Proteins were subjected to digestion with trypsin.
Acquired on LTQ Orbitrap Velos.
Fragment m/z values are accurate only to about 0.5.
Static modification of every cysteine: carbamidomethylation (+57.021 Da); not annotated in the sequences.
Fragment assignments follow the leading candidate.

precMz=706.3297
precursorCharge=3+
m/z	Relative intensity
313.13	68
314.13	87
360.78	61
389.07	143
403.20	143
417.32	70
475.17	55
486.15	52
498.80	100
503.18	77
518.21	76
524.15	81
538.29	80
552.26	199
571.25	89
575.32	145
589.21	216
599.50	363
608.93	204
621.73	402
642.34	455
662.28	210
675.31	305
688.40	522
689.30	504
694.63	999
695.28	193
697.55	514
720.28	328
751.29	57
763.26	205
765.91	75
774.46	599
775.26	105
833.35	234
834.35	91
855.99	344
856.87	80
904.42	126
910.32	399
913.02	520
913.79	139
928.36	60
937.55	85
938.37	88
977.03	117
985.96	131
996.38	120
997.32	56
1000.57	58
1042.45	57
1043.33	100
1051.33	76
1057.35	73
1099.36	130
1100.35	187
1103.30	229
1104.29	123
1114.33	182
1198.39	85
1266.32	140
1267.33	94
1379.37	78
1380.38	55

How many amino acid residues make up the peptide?
The peptide has 17 residues.

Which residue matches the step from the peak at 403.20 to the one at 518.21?
A difference of 115.01 is observed; it matches aspartate (D), residue mass 115.03.

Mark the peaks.
403.20 [y3 +KQK], 518.21 [y4 +D], 589.21 [y5 +A], 720.28 [y6 +M], 360.78 [y6++], 833.35 [y7 +I], 417.32 [y7++], 996.38 [y8 +Y], 498.80 [y8++], 774.46 [y13++], 855.99 [y14++ +Y], 913.02 [y15++ +N], 389.07 [b3-H2O], 1103.30 [b9-H2O], 977.03 [b16-H2O++], 552.26 [b9-H2O++ or b4-H2O], 571.25 [y5-H2O or y14+++], 608.93 [y15+++ or b15-H2O+++], 834.35 [y7 iso1], 997.32 [y8 iso1], 1104.29 [b9-H2O iso1]

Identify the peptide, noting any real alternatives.
EYNYNSHNVYIMADKQK
Probability: 99%